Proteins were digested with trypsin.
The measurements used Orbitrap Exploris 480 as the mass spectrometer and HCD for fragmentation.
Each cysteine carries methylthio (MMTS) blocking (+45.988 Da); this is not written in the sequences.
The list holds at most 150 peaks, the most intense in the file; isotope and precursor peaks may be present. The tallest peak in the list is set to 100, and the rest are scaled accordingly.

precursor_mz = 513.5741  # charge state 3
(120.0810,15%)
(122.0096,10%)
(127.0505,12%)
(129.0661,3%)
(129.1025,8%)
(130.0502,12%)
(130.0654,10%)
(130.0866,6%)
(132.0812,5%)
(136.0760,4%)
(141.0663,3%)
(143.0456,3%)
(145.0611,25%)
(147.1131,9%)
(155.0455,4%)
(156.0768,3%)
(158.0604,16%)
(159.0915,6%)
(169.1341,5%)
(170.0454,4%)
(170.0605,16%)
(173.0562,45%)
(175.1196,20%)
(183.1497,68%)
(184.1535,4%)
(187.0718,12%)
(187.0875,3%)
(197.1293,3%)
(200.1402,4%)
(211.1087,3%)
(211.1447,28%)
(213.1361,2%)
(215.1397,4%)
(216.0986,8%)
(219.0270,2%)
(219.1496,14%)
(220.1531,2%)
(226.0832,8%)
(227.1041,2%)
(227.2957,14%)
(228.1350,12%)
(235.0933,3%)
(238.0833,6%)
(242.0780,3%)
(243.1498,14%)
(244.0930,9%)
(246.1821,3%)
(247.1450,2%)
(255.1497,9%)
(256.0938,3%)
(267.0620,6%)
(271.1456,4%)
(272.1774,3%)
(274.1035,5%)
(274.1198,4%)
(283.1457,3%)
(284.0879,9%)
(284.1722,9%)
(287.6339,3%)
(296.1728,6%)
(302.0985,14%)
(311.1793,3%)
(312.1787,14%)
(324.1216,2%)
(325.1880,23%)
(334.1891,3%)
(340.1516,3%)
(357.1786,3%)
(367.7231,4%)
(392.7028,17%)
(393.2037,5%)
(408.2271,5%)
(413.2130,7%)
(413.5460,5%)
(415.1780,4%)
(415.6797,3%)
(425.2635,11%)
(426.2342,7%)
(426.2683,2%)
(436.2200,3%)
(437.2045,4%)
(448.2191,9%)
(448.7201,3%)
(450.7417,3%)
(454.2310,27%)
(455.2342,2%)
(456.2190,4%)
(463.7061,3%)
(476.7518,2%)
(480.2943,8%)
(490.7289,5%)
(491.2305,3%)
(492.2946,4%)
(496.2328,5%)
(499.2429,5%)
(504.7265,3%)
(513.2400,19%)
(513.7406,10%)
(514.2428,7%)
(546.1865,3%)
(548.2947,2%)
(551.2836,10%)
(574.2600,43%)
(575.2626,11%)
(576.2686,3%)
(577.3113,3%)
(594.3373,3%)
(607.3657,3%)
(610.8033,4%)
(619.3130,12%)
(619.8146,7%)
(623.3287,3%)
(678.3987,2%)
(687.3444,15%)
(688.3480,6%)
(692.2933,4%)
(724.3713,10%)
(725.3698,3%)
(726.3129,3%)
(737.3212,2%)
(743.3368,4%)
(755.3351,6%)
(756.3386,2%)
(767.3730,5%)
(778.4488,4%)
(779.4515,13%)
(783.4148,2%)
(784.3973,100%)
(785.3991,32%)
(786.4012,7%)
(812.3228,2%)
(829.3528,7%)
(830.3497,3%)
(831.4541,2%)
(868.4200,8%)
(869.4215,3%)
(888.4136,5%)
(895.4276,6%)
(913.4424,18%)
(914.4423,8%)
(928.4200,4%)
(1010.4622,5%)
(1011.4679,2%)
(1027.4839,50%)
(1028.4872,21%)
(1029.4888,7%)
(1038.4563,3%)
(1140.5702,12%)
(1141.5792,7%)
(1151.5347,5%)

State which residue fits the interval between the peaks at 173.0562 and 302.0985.
Taking the difference yields 129.0423, in agreement with glutamate (E), residue mass 129.0426.

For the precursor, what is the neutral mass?
(m/z − 1.00728) × 3 = 1537.700 Da.

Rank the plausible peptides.
1. DGEPLNEPLCLHR - 99%

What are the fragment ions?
{"145.0611": "a2", "155.0455": "b2-18", "173.0562": "b2", "175.1196": "y1", "183.1497": "PL-28 internal", "184.1535": "PL-28 internal isotope", "187.0718": "GE internal", "200.1402": "LN-28 internal", "211.1447": "PL internal", "213.1361": "y3^2+", "216.0986": "NE-28 internal", "226.0832": "NE-18 internal", "227.1041": "EP internal", "228.1350": "LN internal", "244.0930": "NE internal", "274.1035": "a3", "284.0879": "b3-18", "287.6339": "y4^2+", "302.0985": "b3", "312.1787": "y2", "325.1880": "PLN internal", "357.1786": "LNE internal", "392.7028": "y6^2+", "393.2037": "y6^2+ isotope", "413.2130": "y10^3+", "413.5460": "y10^3+ isotope", "425.2635": "y3", "426.2683": "y3 isotope", "448.2191": "y7-18^2+", "448.7201": "y7-18^2+ isotope", "454.2310": "EPLN internal", "455.2342": "EPLN internal isotope", "551.2836": "PLNEP internal", "574.2600": "y4", "575.2626": "y4 isotope", "576.2686": "y4 2nd isotope", "610.8033": "y10-17^2+", "619.3130": "y10^2+", "619.8146": "y10^2+ isotope", "687.3444": "y5", "688.3480": "y5 isotope", "767.3730": "y6-17", "784.3973": "y6", "785.3991": "y6 isotope", "786.4012": "y6 2nd isotope", "895.4276": "y7-18", "913.4424": "y7", "914.4423": "y7 isotope", "1010.4622": "y8-17", "1011.4679": "y8-17 isotope", "1027.4839": "y8", "1028.4872": "y8 isotope", "1029.4888": "y8 2nd isotope", "1140.5702": "y9", "1141.5792": "y9 isotope"}